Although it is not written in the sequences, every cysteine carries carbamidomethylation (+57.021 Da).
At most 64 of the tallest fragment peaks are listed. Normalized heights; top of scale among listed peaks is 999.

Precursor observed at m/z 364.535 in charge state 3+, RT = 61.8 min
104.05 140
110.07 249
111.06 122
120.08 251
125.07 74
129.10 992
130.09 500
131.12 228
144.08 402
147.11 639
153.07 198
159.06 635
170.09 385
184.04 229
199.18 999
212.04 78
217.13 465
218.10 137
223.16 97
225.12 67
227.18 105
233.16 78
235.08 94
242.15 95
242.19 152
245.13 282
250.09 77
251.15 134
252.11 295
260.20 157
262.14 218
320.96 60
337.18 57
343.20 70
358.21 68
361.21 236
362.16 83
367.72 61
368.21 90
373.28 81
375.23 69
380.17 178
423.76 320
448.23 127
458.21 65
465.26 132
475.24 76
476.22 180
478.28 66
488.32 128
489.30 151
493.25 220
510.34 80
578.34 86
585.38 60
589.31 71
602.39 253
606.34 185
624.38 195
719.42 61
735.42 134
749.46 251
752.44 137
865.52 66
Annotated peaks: y1 147.11, y2 262.14, y3 361.21, y4 489.30, y5 602.39, y6 749.46, y6²⁺ 375.23, y7²⁺ 423.76, y1-H2O 129.10, y1-NH3 130.09, y3-H2O 343.20, a2 218.10, int(PFL) 358.21, int(FLKV) 488.32, int(PFLKV) 585.38, imm(M) 104.05, imm(F) 120.08
Match: NMPFLKVDK [99%]
PTMs: none
Elemental formula: C50H82N12O13S
Calculated mass: 1090.5845 Da
Intensity explained: 35%
Bonds covered: 7 of 8
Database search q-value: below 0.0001
Taxon: Mus musculus
Further peaks fit a co-eluting peptide: LILQNHILK [z=3] - b2 227.18, y2 260.20, y3 373.28, y4 510.34, y5 624.38, b6 719.42, y6 752.44, y7 865.52

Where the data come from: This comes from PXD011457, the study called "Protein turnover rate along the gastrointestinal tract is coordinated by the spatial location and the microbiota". organism=Mus musculus. Sample conditions: fraction: SAX fraction pH 11. The proteins were cleaved with trypsin. Ion dissociation was performed by HCD.